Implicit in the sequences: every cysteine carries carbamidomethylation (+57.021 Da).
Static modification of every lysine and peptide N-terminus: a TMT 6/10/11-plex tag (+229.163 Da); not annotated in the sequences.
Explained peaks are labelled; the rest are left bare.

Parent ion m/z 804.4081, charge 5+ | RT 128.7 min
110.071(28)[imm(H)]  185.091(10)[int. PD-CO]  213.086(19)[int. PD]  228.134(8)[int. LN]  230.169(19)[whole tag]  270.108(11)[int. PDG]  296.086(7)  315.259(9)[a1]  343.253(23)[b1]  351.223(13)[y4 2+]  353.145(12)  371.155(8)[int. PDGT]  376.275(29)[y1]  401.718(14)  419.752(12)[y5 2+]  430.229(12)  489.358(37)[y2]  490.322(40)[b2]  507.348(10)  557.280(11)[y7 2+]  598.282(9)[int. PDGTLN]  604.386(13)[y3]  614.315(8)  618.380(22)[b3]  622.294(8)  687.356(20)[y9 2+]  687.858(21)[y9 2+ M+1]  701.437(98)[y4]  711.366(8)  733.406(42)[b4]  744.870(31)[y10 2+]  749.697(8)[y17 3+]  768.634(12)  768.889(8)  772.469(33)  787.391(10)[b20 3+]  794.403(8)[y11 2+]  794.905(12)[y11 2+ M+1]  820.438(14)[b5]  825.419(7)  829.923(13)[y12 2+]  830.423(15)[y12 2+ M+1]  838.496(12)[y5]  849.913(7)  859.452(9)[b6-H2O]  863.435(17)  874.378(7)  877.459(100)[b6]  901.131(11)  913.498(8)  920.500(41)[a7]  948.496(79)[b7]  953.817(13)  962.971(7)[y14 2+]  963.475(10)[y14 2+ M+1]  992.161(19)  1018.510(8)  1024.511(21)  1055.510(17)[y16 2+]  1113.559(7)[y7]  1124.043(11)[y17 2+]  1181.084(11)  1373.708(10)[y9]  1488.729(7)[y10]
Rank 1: LFQDSGAPDGTLNIIHGQHEAVN[+0.9840]FICDHPDIK 0.98
Modified residues: deamidation on N23 | Elemental formula: C172[13C]8H275N45[15N]2O55S | Theoretical neutral mass: 4017.0096 Da | Intensity explained: 78% | Bonds covered: 20 of 31 | From protein: methylmalonate-semialdehyde dehydrogenase (CoA acylating) (ALDH6A1, A0ABI8AAA9) | Protein's organism: Felis catus | Observed mass: 4017.004 Da | Residues whose order the peaks leave open: P8-I15, G17-Q18, H19-E20, F24-I25, C26-D27

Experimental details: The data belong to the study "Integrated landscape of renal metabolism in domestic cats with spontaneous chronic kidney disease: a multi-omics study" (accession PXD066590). Sample organism: Felis catus. Recorded for this sample: material: kidney cortex. Proteins were digested with trypsin. MS used: Orbitrap Fusion Lumos.